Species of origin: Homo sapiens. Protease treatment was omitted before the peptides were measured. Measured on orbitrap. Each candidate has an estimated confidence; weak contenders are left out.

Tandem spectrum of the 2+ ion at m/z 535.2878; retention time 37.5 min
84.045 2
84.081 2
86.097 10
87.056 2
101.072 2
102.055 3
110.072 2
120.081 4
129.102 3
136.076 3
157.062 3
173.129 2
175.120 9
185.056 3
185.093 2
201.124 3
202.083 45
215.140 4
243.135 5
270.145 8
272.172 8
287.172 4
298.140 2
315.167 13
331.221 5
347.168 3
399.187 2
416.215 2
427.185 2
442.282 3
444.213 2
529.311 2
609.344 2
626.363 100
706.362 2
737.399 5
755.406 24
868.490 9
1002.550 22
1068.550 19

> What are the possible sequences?
SNIEPSPVAR
ID confidence: 0.99
Runners-up: nothing close

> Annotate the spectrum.
m/z 626.36: y6
m/z 202.08: b2
m/z 755.41: y7
m/z 315.17: b3
m/z 86.10: immonium L/I
m/z 175.12: y1
m/z 868.49: y8
m/z 243.14: int. IE
m/z 737.40: y7-H2O
m/z 215.14: int. IE-CO
m/z 287.17: a3
m/z 442.28: y4
m/z 185.06: b2-NH3
m/z 102.06: immonium E
m/z 298.14: b3-NH3
m/z 185.09: int. PS
m/z 427.19: b4-NH3
m/z 87.06: immonium N
m/z 444.21: b4
m/z 529.31: y5
m/z 416.22: a4
m/z 84.05: immonium E-H2O